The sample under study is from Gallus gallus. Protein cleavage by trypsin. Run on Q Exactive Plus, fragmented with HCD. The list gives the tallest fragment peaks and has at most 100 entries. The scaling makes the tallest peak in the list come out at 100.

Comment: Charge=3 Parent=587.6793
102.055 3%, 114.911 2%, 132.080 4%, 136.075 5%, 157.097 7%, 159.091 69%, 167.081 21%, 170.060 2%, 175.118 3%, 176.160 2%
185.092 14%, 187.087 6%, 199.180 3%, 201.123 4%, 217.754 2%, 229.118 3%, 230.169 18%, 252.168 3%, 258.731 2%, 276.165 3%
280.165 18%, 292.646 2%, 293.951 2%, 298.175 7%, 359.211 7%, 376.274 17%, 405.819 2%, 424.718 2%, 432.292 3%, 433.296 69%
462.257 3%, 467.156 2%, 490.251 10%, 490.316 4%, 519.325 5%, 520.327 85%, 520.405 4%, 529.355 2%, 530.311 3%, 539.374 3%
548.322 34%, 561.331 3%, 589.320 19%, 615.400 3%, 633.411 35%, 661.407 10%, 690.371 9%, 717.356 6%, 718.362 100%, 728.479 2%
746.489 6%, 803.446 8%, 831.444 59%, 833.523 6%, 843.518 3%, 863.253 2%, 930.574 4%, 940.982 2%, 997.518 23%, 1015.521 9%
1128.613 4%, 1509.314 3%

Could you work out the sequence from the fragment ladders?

The 3+ precursor ion, m/z 587.6793, has neutral mass 1760.016 Da.

In the y series, reading runs from the C-terminus and begins at water plus a proton (19.018):
y1 376.274: +357.256 = K(+229.16)
y2 433.296: +57.022 = G
y3 520.327: +87.031 = S
y4 633.411: +113.084 = L/I
y5 746.489: +113.078 = L/I
y6 833.523: +87.034 = S
y7 930.574: +97.051 = P
Step from the final y ion to the whole peptide (MH+): 830.45 = residues left unassigned

Beginning at a proton (1.007), read the b ions from the N-terminus:
b1 359.211: +358.204 = E with the terminal +229.16
b2 490.251: +131.040 = M
b3 589.320: +99.069 = V
b4 718.362: +129.042 = E
b5 831.444: +113.082 = L/I
b7 1015.521: +184.077 = maybe P + S; order not shown
b8 1128.613: +113.092 = L/I

The matched peptide is [+229.1629]-EMVEIPSLLSGK[+229.1629], calculated mass 1760.016 Da. The masses do not tell L from I, so that choice is not read from the ladders.

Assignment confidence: firm
Interpreted peaks: 102.06 [E immonium] | 157.10 [internal PS-CO] | 167.08 [internal PS-H2O] | 185.09 [internal PS] | 201.12 [internal SL] | 229.12 [internal VE] | 230.17 [intact tag] | 280.17 [internal IPS-H2O] | 298.18 [internal IPS] | 359.21 [b1] | 376.27 [y1] | 433.30 [y2] | 462.26 [a2] | 490.25 [b2] | 520.33 [y3] | 589.32 [b3] | 615.40 [y4-H2O] | 633.41 [y4] | 690.37 [a4] | 718.36 [b4] | 728.48 [y5-H2O] | 746.49 [y5] | 803.45 [a5] | 831.44 [b5] | 833.52 [y6] | 930.57 [y7] | 997.52 [b7-H2O] | 1015.52 [b7] | 1128.61 [b8]